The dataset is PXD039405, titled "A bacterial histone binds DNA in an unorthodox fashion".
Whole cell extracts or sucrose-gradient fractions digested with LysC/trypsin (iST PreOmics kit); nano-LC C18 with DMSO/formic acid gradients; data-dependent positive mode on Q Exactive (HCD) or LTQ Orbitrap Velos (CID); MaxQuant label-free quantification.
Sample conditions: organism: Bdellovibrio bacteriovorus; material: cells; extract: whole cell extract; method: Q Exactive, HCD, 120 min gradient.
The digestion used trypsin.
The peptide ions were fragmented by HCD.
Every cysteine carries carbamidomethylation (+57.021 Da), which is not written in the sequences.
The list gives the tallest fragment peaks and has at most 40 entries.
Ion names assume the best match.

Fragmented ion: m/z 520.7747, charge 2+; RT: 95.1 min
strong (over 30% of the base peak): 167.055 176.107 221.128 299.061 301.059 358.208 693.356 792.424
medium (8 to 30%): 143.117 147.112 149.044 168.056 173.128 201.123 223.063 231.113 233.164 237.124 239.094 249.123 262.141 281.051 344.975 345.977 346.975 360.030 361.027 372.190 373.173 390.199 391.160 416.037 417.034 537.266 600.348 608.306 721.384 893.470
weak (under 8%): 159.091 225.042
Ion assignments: 147.11 (y1 +K), 262.14 (y2 +D), 390.20 (y3 +Q), 537.27 (y4 +F), 693.36 (y6 +GV), 792.42 (y7 +V), 893.47 (y8 +T), 249.12 (b2 +FT), 372.19 (y3-H2O), 373.17 (y3-NH3), 231.11 (b2-H2O), 221.13 (a2), 391.16 (FQD internal)
Proposed sequence: FTVGVFQDK (0.99)
Chemical formula: C49H73N11O14; Precursor error: +1.0 ppm; Bonds covered: 7 of 8; Protein's organism: Bdellovibrio bacteriovorus; Observed mass: 1039.535 Da; Order taken from the database: G4-V5